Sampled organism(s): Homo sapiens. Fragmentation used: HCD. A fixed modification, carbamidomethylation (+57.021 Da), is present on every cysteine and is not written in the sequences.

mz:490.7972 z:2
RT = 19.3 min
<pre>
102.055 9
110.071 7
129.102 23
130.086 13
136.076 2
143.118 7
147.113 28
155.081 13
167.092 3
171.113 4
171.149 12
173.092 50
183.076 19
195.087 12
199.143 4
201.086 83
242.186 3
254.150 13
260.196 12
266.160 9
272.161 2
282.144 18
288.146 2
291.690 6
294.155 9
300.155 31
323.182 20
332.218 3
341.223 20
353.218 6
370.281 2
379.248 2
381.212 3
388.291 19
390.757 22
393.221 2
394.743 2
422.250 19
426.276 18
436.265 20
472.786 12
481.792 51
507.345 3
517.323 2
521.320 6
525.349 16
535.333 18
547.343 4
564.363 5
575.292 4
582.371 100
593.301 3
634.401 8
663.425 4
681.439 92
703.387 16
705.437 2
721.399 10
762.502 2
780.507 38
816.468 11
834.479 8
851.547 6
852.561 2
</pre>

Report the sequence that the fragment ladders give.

For precursor m/z 490.7972 and charge 2+: neutral mass 979.580 Da.

y-ion series, C-terminus onward, starting at 19.018 (water plus a proton):
y1 147.113: +128.095 = K
y2 260.196: +113.083 = L/I
y3 388.291: +128.095 = K
y4 525.349: +137.058 = H
y5 582.371: +57.022 = G
y6 681.439: +99.068 = V
y7 780.507: +99.068 = V
y8 851.547: +71.040 = A
From the last y ion up to MH+: 129.04 = E

From the N-terminus, the b series, with one proton (1.007) as its origin:
b2 201.086: +200.079 = possibly A + E (order not shown)
b3 300.155: +99.069 = V
b 593.301: +293.146 = possibly H + R (order not shown)
b 721.399: +128.098 = K
b 834.479: +113.080 = L/I
Beyond the last b ion, up to the whole peptide (MH+, less water): 128.10 = K

Record: peptide EAVVGHKIK, matched; mass 979.581 Da, calculated. Caveat: nothing in these steps tells L from I.

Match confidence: 0.99
Assigned peaks: y5 at 582.371; y6 at 681.439; b2 at 201.086; p-H2O++ at 481.792; a2 at 173.092; y7 at 780.507; b3 at 300.155; y1 at 147.113; y1-H2O at 129.102; y7++ at 390.757; int GHKI at 436.265; int GHK at 323.182; y6++ at 341.223; int VGHK at 422.250; y3 at 388.291; b2-H2O at 183.076; b3-H2O at 282.144; y8++ at 426.276; y4 at 525.349; b7-H2O at 703.387; y1-NH3 at 130.086; y2 at 260.196; int GH at 195.087; int VV-CO at 171.149; b8-H2O at 816.468; b7 at 721.399; a1 at 102.055; int VGH at 294.155; int HK at 266.160; b8 at 834.479; imm(H) at 110.071; int AV-CO at 143.118; y8 at 851.547; y5++ at 291.690; b6-H2O at 575.292; int VV at 199.143; int AV at 171.113; b4-H2O at 381.212; y2-H2O at 242.186; b6 at 593.301; int GH-CO at 167.092; y3-H2O at 370.281; int VVGH at 393.221; a3 at 272.161